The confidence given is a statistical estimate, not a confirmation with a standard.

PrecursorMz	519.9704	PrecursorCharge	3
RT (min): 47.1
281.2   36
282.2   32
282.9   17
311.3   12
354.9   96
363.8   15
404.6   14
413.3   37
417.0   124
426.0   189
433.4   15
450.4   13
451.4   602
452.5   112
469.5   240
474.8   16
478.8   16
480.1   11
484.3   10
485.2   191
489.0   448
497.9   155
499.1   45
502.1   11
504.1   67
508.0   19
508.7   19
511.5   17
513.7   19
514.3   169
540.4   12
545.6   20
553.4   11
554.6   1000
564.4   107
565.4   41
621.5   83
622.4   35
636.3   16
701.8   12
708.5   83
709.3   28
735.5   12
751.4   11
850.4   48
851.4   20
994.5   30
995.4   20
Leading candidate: [+304.2071]-SEETVSGLK[+304.2071] - secure, 99%
Elemental formula: C55[13C]14H118N12[15N]4O23; Backbone bonds with an ion: 5 of 8; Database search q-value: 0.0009; Source protein: Cleavage and polyadenylation specificity factor subunit 1 (CPSF1, Q10570); Taxon: Homo sapiens; Measured neutral mass: 1556.889 Da; Residues the ladder does not order: S1-T4
Peak identities: 451.4: y1; 564.4: y2; 621.5: y3; 708.5: y4; 354.9: y4^2; 751.4: b4; 850.4: b5; 426.0: b5^2; 469.5: b6^2; 994.5: b7; 497.9: b7^2; 554.6: b8^2; 417.0: b5-H2O^2; 489.0: b7-H2O^2; 514.3: p-H2O^3; 452.5: y1 iso1; 565.4: y2 iso1; 851.4: b5 iso1; 995.4: b7 iso1

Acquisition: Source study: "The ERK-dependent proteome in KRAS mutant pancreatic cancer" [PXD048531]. Species sampled: Homo sapiens. The sample: material: cultured cells; health: pancreatic ductal adenocarcinoma (KRAS mutant); extract: total peptides (global proteome); multiplexed conditions: SCH772984 1 uM vs vehicle (DMSO), 1 h and 24 h; fraction: 16. Protease used: trypsin. For these measurements the instrument was Orbitrap Fusion Lumos and fragmentation was done by CID. Fragment m/z values are accurate only to about 0.5.